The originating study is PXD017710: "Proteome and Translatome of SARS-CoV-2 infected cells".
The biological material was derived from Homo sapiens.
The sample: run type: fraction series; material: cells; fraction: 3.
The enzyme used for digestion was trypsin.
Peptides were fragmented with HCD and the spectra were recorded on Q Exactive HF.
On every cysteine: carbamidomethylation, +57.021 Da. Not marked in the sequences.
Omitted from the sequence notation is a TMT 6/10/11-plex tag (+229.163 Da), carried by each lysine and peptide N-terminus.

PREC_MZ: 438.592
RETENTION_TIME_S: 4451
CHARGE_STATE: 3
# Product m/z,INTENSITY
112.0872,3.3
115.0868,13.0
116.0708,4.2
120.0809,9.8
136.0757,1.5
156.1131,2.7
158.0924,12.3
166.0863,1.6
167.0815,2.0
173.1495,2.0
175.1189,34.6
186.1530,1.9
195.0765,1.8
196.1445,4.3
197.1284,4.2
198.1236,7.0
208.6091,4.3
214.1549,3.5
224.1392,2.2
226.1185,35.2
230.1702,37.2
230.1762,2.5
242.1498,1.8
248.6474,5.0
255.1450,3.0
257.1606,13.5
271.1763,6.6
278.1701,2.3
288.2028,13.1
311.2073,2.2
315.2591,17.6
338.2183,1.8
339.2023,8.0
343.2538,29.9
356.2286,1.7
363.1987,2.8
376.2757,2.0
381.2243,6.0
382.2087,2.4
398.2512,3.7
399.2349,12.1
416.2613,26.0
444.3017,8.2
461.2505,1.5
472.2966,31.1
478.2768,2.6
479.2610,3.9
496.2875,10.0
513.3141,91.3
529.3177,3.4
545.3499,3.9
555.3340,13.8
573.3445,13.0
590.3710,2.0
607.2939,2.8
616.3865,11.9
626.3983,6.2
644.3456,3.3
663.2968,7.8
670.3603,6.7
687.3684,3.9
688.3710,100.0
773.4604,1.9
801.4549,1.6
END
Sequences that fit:
* IETDLPQIR (prob. 0.99)
Chemical formula: C55[13C]4H101N14[15N]O18 | Monoisotopic mass: 1312.7554 Da | Bonds covered: 8 of 8 | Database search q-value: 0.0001 | From protein: Sister chromatid cohesion protein PDS5 homolog A (PDS5A, Q29RF7) | Location: 709-717 | Taxon: Homo sapiens | Observed mass: 1312.754 Da
Peak assignments:
175.12,y(1)
288.20,y(2)
416.26,y(3)
513.31,y(4)
257.16,y(4)^2
626.40,y(5)
343.25,b(1)
472.30,b(2)
573.34,b(3)
688.37,b(4)
801.45,b(5)
158.09,y(1)-17
271.18,y(2)-17
398.25,y(3)-18
399.23,y(3)-17
496.29,y(4)-17
248.65,y(4)-17^2
555.33,b(3)-18
670.36,b(4)-18
315.26,a(1)
444.30,a(2)
545.35,a(3)
773.46,a(5)
198.12,PQ-28 internal
214.15,QI-28 internal
226.12,PQ internal
242.15,QI internal
339.20,LPQ internal
112.09,immonium R-17
230.17,tag ion